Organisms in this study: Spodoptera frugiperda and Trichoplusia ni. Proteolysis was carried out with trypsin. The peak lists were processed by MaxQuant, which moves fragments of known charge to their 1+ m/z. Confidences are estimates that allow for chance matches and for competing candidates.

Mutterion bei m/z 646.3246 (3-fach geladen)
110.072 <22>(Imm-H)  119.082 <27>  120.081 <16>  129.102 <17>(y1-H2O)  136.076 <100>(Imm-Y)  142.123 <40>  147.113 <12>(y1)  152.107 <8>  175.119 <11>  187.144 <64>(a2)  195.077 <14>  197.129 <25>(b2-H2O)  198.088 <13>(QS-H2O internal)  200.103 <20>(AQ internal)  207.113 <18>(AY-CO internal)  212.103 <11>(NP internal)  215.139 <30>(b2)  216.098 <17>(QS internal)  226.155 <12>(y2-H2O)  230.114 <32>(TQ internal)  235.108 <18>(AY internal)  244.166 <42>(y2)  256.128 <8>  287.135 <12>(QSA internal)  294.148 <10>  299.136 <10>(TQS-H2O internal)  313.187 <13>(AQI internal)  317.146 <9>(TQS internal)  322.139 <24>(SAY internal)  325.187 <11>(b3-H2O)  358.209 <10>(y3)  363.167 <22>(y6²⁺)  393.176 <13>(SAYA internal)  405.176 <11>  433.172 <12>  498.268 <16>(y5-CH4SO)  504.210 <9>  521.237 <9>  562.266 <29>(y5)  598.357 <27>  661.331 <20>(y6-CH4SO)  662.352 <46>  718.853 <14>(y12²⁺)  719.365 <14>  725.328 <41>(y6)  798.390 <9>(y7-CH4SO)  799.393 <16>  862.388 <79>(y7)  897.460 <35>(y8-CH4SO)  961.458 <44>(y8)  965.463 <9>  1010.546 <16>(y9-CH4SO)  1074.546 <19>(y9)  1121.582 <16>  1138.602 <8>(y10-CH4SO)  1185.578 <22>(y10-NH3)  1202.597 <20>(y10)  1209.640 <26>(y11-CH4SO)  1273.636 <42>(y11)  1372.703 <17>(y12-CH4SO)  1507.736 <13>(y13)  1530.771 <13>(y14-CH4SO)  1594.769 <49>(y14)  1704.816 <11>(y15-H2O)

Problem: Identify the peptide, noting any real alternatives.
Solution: ITQSAYAQIVHYGM(+15.99)NPK
Estimated confidence: almost certain, 99%

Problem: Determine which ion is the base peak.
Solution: Ion Imm-Y is the peak at m/z 136.076: the immonium ion of tyrosine.

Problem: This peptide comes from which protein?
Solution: AFG3-like protein 2 (LOC118277864, A0A2H1WV73, Spodoptera frugiperda), residues 624 to 640 (shared; other genes: 1).

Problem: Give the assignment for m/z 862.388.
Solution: Ion y7 is the peak at m/z 862.388: the last 7 residues (HYGMNPK), charge 1+.

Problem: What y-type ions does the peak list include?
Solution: y1, y2, y3, y5, y6, y7, y8, y9, y10, y11, y12, y13 and y14.